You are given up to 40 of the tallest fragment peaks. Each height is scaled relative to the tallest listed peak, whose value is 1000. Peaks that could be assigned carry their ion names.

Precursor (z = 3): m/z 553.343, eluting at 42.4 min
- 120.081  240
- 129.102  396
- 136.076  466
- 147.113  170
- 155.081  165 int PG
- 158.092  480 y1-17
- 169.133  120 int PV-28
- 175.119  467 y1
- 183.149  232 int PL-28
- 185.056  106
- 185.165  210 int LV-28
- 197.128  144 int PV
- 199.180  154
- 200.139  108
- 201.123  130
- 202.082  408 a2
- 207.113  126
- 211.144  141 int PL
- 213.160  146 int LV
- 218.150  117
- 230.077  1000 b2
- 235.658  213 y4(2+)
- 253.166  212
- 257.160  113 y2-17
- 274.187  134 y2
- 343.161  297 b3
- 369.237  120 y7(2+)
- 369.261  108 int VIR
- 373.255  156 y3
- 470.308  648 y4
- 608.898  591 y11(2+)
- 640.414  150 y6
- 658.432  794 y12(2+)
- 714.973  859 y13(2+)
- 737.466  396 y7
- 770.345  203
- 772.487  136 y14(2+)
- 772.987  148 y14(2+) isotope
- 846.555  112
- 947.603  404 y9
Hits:
#1 [Carbamidomethyl]-GDLVIRPLPGLPVVR - 0.90
Mods: carbamidomethylation on the N-terminus
Bonds covered: 11 of 14
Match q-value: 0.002
Protein's organism: Aliivibrio salmonicida
Neutral mass: 1657.007 Da
Order not fixed by the main ion series: I5-R6, P7-L8, G10-L11

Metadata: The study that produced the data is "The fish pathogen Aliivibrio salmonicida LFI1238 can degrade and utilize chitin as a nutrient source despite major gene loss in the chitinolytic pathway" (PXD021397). The biological material was derived from Aliivibrio salmonicida LFI1238. Recorded for this sample: strain: LFI1238; medium: minimal medium with 1% beta-chitin as sole carbon source; time: mid-exponential phase. Proteolytic enzyme: trypsin. Recorded with HCD fragmentation (instrument: Q Exactive).